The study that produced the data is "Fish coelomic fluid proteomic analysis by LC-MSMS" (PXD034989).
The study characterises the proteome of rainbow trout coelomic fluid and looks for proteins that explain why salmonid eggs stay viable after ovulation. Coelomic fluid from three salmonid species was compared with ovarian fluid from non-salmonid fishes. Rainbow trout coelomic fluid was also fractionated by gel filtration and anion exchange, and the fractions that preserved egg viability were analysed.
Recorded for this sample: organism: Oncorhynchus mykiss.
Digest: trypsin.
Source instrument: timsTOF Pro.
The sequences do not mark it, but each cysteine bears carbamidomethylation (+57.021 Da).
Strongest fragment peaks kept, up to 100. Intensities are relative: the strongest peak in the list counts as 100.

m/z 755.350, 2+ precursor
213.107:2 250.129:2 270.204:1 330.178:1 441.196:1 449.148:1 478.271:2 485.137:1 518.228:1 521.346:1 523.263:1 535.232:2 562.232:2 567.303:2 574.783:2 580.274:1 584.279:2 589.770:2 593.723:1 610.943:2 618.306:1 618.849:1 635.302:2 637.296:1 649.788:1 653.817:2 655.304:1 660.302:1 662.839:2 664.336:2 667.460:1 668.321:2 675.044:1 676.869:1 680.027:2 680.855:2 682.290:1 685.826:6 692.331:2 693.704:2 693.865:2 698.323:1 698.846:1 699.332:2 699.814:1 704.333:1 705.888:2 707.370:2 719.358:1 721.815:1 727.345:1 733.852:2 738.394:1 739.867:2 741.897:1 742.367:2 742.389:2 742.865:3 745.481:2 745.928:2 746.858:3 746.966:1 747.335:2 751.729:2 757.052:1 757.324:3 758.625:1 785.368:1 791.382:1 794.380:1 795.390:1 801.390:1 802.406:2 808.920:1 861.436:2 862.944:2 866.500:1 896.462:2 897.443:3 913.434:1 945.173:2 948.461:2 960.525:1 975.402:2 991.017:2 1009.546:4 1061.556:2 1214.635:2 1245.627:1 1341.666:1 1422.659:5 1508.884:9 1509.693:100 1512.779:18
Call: SSCNLFHDLFNR
Match confidence: fairly confident
Lower-ranked matches: nothing close
Modified residues: only the fixed ones
Calculated monoisotopic mass: 1508.6830 Da
Explained intensity: 42%
Backbone bonds with an ion: 6 of 11
Stretches of unproven order: C3-N4, D8-R12
Ions assigned: {"664.336": "y_5", "801.390": "y_6 +H", "948.461": "y_7 +F", "1061.556": "y_8 +L", "668.321": "y_10++ +CN", "1422.659": "y_11 +S", "449.148": "b_4", "562.232": "b_5 +L", "1509.693": "prec"}